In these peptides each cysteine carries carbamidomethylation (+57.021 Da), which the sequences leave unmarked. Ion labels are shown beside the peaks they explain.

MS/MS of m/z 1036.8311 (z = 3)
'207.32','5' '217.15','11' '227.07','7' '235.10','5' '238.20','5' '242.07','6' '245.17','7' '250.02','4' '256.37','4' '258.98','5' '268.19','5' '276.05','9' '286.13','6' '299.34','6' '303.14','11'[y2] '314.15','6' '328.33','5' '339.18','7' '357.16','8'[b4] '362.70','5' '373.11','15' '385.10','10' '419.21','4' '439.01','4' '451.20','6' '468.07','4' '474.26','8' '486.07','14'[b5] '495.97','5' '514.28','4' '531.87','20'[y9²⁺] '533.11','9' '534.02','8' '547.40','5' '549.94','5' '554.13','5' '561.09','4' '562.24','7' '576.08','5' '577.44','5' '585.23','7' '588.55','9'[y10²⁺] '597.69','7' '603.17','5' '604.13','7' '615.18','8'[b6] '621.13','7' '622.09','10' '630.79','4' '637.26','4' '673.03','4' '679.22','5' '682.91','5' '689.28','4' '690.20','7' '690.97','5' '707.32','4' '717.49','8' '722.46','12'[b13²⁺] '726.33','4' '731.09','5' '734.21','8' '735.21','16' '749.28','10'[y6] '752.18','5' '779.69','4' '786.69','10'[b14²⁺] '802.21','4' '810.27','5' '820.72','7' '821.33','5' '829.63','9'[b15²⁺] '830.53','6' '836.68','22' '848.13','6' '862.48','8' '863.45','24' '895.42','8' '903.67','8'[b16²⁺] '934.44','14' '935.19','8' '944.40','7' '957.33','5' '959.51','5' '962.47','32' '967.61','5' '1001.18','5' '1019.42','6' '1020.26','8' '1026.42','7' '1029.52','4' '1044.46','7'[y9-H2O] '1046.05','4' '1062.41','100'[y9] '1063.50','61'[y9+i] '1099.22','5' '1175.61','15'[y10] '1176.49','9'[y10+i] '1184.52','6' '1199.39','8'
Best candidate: TPSAEEPKEETPFQSFQLPESSETERK (very strong)
Modified residues: none | Chemical formula: C134H206N34O51 | Precursor error: +4.6 ppm | Matched intensity: 35% | Cleavages seen: 11 of 26 | Protein match: Stage VI sporulation protein D (spoVID, P37963) | Taxon: Bacillus subtilis | Precursor neutral mass: 3107.471 Da | Residues whose order the peaks leave open: T1-A4, P7-F13, P19-S21, S22-E25, R26-K27

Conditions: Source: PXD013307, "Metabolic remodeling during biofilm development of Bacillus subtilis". Biological source: Bacillus subtilis subsp. subtilis NCIB 3610 = ATCC 6051 = DSM 10. For digestion, trypsin was used. These are HCD spectra. The fragment scans are low resolution (about ±0.5 m/z).